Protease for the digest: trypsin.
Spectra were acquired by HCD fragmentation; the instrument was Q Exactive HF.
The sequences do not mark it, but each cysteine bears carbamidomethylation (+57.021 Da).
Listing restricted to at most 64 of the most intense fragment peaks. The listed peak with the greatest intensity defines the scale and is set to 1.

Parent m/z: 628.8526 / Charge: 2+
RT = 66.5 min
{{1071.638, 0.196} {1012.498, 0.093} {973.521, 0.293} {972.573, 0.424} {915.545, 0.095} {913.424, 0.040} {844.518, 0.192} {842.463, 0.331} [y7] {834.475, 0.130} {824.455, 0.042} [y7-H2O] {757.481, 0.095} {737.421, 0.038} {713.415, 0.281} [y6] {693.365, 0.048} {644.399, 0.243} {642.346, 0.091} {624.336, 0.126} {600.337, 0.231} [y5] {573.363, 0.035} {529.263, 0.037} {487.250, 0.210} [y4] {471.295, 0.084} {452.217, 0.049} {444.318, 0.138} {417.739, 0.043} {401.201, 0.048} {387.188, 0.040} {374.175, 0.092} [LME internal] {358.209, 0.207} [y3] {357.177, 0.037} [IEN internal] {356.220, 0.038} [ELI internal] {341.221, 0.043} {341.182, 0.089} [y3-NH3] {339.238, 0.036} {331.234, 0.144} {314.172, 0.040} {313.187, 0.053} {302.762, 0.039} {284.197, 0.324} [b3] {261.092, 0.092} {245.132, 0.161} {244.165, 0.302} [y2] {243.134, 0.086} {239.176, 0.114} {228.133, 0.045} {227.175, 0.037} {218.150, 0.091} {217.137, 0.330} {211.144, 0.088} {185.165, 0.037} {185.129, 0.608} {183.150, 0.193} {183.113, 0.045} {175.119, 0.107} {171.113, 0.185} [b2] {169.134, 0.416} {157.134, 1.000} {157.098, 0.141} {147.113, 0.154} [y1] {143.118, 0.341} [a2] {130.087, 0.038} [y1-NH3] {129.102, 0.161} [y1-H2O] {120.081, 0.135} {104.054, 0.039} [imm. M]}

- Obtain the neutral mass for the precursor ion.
  The neutral mass is 1255.691 Da, from (m/z − 1.00728) × 2.

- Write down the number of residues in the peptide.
  11 amino acid residues.

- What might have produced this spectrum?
  GLLMELIENPK [high]

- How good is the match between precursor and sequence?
  theoretical_mz=628.8496; error=+4.8 ppm.